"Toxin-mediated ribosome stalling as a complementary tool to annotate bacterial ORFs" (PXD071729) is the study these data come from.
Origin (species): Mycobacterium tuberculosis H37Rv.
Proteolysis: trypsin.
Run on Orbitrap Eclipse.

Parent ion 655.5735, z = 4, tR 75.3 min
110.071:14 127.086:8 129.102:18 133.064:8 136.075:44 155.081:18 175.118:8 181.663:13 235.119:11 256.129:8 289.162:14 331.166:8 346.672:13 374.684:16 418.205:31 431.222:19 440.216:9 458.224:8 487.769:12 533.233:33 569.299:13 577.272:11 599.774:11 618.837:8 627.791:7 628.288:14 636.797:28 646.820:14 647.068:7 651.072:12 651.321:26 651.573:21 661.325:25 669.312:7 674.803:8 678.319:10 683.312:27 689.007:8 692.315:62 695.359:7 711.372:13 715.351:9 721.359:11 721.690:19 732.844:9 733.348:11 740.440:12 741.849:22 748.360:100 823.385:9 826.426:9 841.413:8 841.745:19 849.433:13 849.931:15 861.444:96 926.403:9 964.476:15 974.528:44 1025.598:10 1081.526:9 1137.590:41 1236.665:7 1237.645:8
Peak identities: y1 +R (175.12), y3 +GG (289.16), y4 +E (418.21), y5 +D (533.23), y6 +K (661.33), y6++ (331.17), y7 +S (748.36), y7++ (374.68), y8 +L (861.44), y8++ (431.22), y9 +I (974.53), y9++ (487.77), y10 +Y (1137.59), y10++ (569.30), y11 +V (1236.67), y11++ (618.84), y13++ +GQ (711.37), y15++ +FE (849.43), y17++ +TE (964.48), y18+++ +H (689.01), y19++ +P (1081.53), y19+++ (721.36), y23+++ (841.41), b2 +PG (155.08), b3 +T (256.13), b5 +TT (458.22), b7++ +PH (346.67), b11++ (599.77), b12++ +G (628.29), b13++ +Q (692.32), b14++ +V (741.85), b15++ +Y (823.39), b5-H2O (440.22), b13-H2O++ (683.31), b14-H2O++ (732.84), a2 (127.09), precursor-H2O++++ (651.07), precursor-NH3++++ (651.32), internal PH (235.12), Imm-H (110.07), Imm-Y (136.08), precursor-NH3++++ isotope (651.57), y19+++ isotope (721.69), b14-H2O++ isotope (733.35), y23+++ isotope (841.75), y15++ isotope (849.93)
Best candidate: PGTTTPHTEFEGQVYILSKDEGGR (confident)
Mods: none
Error: +1.4 ppm
Share of listed intensity explained: 83%